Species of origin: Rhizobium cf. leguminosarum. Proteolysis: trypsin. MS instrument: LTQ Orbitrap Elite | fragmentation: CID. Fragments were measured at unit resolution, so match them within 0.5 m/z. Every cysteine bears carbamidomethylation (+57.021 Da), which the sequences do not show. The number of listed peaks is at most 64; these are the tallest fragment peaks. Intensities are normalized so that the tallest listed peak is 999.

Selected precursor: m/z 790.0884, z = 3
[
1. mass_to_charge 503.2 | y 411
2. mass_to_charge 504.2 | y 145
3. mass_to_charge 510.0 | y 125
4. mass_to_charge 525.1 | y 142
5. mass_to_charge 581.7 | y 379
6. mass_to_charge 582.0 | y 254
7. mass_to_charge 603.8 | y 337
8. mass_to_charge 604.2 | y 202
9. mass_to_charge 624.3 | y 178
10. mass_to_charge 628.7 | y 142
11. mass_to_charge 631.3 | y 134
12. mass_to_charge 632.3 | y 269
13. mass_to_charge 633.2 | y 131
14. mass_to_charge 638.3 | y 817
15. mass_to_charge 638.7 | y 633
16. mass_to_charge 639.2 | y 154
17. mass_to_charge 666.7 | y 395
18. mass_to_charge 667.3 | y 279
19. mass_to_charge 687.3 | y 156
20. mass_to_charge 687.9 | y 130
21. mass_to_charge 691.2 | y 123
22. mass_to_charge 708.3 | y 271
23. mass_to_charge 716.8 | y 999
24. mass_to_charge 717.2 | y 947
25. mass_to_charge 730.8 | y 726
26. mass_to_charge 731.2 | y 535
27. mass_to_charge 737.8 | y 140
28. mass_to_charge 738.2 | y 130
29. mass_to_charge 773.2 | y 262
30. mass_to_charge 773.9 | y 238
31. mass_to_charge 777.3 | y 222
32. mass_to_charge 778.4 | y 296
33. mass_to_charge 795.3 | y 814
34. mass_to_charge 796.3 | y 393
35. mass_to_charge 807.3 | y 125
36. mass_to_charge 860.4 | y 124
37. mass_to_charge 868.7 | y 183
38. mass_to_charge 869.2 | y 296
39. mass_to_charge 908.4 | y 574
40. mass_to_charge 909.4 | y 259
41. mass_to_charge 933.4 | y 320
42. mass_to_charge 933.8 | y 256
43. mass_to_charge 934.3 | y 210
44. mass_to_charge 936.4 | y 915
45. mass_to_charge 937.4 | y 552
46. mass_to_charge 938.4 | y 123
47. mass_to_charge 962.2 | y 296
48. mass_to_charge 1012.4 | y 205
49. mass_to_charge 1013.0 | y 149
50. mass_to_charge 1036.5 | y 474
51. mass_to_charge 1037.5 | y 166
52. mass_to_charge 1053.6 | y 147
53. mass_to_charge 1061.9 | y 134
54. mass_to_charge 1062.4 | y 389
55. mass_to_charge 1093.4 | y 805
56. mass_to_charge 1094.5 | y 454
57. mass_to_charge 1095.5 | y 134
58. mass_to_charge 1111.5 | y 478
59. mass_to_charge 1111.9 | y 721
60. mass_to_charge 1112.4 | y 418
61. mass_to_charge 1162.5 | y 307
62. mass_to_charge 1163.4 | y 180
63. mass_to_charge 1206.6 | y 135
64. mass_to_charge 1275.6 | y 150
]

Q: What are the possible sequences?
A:
* WIHSIVAEPEIGQIYEGTVVK [99%]

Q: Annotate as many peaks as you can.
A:
- 503.2: y5
- 632.3: y6
- 795.3: y7
- 908.4: y8
- 1036.5: y9
- 1093.4: y10
- 1206.6: y11
- 603.8: y11++
- 716.8: y13++
- 807.3: b7
- 936.4: b8
- 1162.5: b10
- 581.7: b10++
- 1275.6: b11
- 638.3: b11++
- 666.7: b12++
- 730.8: b13++
- 869.2: b15++
- 933.4: b16++
- 1012.4: b18++
- 1062.4: b19++
- 1111.9: b20++
- 777.3: y7-H2O
- 504.2: y5 iso1
- 633.2: y6 iso1
- 796.3: y7 iso1
- 909.4: y8 iso1
- 937.4: b8 iso1
- 1037.5: y9 iso1
- 1094.5: y10 iso1
- 1163.4: b10 iso1

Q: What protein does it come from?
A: Polyribonucleotide nucleotidyltransferase (pnp, B5ZW24, Rhizobium leguminosarum), residues 612 to 632 (shared; other genes: 1).

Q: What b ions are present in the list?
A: b7, b8, b10, b11, b12, b13, b15, b16, b18, b19 and b20.

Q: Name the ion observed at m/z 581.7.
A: m/z 581.7: b10++, the first 10 residues (WIHSIVAEPE), charge 2+.

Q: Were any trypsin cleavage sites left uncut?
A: Zero missed sites.